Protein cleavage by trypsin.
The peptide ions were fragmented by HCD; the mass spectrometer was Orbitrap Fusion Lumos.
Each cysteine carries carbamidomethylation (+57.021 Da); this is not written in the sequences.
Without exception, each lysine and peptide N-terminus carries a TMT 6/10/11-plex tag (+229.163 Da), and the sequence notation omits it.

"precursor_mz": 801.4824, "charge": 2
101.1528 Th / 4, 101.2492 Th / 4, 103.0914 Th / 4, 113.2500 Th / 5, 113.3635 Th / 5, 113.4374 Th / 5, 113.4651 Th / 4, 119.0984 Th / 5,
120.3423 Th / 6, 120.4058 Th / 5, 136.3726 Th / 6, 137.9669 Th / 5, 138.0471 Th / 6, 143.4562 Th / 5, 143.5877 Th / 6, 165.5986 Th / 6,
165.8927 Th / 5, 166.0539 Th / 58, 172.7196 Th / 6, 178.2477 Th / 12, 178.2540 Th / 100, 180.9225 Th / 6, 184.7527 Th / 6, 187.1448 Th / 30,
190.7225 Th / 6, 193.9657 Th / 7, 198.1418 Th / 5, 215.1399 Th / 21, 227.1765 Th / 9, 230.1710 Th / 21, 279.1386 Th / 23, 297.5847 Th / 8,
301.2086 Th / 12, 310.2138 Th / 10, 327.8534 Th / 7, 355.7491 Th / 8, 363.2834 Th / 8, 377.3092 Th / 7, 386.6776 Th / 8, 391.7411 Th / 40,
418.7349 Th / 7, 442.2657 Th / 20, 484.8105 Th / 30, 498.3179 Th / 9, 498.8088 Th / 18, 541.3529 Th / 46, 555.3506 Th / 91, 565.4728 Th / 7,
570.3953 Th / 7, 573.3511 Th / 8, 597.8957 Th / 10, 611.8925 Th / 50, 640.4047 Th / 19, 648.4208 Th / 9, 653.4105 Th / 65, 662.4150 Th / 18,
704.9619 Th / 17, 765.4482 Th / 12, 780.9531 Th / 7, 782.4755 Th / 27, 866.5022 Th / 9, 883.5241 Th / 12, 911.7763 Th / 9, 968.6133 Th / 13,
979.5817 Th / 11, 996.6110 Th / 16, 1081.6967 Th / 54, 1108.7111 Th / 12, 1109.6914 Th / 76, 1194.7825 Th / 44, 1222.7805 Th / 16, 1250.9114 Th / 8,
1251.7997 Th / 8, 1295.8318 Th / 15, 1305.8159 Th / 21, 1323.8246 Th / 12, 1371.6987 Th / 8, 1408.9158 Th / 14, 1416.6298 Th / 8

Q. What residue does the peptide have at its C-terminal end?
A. That is methionine (M).

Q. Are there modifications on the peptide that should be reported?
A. Yes, this peptide carries oxidation on M12.

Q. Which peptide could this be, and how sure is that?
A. AIRPDTILITIM[Oxidation] - very high, 99%

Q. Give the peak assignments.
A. 166.0539 is y_1, 279.1386 is y_2, 301.2086 is b_1, 570.3953 is b_3, 782.4755 is b_5, 883.5241 is b_6, 442.2657 is b_6²⁺, 996.6110 is b_7, 498.8088 is b_7²⁺, 1109.6914 is b_8, 555.3506 is b_8²⁺, 1222.7805 is b_9, 611.8925 is b_9²⁺, 1323.8246 is b_10, 662.4150 is b_10²⁺, 215.1399 is y_2-CH4SO, 765.4482 is b_5-NH3, 866.5022 is b_6-NH3, 979.5817 is b_7-NH3, 1305.8159 is b_10-H2O, 653.4105 is b_10-H2O²⁺, 968.6133 is a_7, 1081.6967 is a_8, 1194.7825 is a_9, 1295.8318 is a_10, 227.1765 is internal IL, 230.1710 is cleaved tag

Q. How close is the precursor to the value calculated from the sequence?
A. The calculated m/z comes out at 801.4785, for an error of +4.8 ppm.